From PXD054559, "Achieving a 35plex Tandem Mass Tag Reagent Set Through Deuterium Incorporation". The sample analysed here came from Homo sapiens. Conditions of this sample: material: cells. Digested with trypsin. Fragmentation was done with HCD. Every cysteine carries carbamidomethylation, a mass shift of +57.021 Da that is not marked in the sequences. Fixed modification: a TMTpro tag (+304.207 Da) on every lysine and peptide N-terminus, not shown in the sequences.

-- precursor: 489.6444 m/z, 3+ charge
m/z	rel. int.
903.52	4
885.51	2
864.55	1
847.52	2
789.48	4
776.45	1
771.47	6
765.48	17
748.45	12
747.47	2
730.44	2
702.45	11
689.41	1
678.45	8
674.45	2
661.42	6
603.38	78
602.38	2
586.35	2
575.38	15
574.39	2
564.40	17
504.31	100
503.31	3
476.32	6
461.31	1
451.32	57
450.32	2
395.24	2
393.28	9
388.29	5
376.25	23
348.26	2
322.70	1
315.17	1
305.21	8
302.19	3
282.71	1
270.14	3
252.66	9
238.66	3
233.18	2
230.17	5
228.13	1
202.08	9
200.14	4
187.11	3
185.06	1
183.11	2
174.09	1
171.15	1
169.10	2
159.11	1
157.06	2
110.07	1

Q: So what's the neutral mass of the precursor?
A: 1465.911 Da, i.e. (m/z − 1.00728) × 3.

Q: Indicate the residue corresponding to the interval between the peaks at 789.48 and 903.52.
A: The interval measures 114.04 and matches asparagine (N), residue mass 114.04.

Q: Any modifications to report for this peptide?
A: Negative.

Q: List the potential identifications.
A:
- AQVVSNLK: very strong

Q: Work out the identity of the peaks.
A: 159.11: int(VS-CO); 169.10: int(VS-H2O); 174.09: int(SN-CO); 187.11: int(VS); 200.14: int(QV-CO); 202.08: int(SN); 228.13: int(QV); 282.71: y2++; 305.21: tag ion; 315.17: int(SNL); 348.26: a1; 376.25: b1; 451.32: y1; 476.32: a2; 504.31: b2; 564.40: y2; 575.38: a3; 586.35: b3-NH3; 603.38: b3; 661.42: y3-NH3; 674.45: a4; 678.45: y3; 702.45: b4; 747.47: y4-H2O; 748.45: y4-NH3; 765.48: y4; 771.47: b5-H2O; 789.48: b5; 847.52: y5-NH3; 864.55: y5; 885.51: b6-H2O; 903.52: b6

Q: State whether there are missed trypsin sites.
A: It has none.